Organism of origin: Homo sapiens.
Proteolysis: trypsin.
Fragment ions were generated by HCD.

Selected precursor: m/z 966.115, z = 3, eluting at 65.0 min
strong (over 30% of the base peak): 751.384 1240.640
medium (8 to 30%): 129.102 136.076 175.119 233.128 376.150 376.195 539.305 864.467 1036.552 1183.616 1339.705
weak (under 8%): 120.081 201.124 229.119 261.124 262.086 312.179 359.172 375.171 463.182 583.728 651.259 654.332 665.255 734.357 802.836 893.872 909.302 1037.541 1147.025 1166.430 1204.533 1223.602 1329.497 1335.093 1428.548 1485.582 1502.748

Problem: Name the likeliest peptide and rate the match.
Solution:
* LDPYDSSEDDKEYVGFATLPN(+0.98)QVHR (prob. 0.95)

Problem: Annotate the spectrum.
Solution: immonium F (120.081), immonium Y (136.076), y1+ (175.119), a2+ (201.124), b2+ (229.119), internal PY-CO (233.128), internal PY (261.124), y2+ (312.179), internal DPY (376.150), y6++ (376.195), internal PYDS (463.182), y4+ (539.305), y5+ (654.332), y6-NH3+ (734.357), y6+ (751.384), y7+ (864.467), y9+ (1036.552), y20++ (1147.025), y10+ (1183.616), y21++ (1204.533), y11-NH3+ (1223.602), y11+ (1240.640), y12+ (1339.705)

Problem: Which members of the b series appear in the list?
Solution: b2.

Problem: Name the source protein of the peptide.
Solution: Septin-4 (SEPTIN4, O43236), residues 112 to 136.

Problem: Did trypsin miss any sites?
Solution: The missed-cleavage count is 1, with no cut after K11.